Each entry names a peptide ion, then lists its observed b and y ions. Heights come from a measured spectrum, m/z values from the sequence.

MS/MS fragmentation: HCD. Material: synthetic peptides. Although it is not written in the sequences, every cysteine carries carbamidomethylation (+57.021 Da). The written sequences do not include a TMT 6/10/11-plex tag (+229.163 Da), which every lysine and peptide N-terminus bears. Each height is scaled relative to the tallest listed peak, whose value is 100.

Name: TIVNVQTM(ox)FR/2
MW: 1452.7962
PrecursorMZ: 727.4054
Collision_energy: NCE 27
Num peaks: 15
175.119 53 y1
322.187 15 y2
331.218 100 b1
444.302 98 b2
543.370 63 b3
570.270 9 y4
698.329 18 y5
756.482 51 b5
797.397 14 y6
884.540 41 b6
911.440 35 y7
985.588 16 b7
1010.509 32 y8
1123.593 34 y9
1132.623 9 b8

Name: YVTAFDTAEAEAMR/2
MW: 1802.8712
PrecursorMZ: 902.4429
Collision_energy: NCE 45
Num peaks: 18
175.119 82 y1
306.159 11 y2
377.197 37 y3
393.234 100 b1
492.302 42 b2
506.239 9 y4
577.276 37 y5
593.350 31 b3
664.387 47 b4
706.319 5 y6
777.356 9 y7
811.455 12 b5
878.404 31 y8
926.482 26 b6
1027.530 5 b7
1098.567 4 b8
1211.536 3 y11
1312.584 3 y12

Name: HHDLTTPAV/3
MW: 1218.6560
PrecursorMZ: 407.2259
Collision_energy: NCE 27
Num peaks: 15
118.086 75 y1
189.123 2 y2
252.648 4 b2(2+)
286.176 12 y3
310.161 62 b3(2+)
366.703 56 b4(2+)
417.227 48 b5(2+)
467.751 100 b6(2+)
504.288 8 b2
516.277 10 b7(2+)
551.796 23 b8(2+)
619.315 15 b3
732.399 13 b4
833.447 8 b5
934.494 8 b6

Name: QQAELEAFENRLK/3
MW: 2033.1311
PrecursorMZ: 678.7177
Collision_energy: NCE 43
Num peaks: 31
120.081 54 F immonium
323.234 5 y3(2+)
358.229 77 b1
376.276 89 y1
380.256 56 y4(2+)
444.777 4 y5(2+)
486.287 60 b2
489.360 56 y2
518.311 4 y6(2+)
553.830 36 y7(2+)
557.324 42 b3
645.461 4 y3
674.893 12 y9(2+)
686.367 100 b4
739.414 4 y10(2+)
759.504 13 y4
773.397 7 b11(2+)
774.933 9 y11(2+)
799.451 37 b5
838.962 16 y12(2+)
888.546 5 y5
928.494 36 b6
999.531 24 b7
1035.615 8 y6
1106.652 12 y7
1146.599 3 b8
1235.695 9 y8
1275.642 2 b9
1348.779 7 y9
1477.821 4 y10
1548.858 4 y11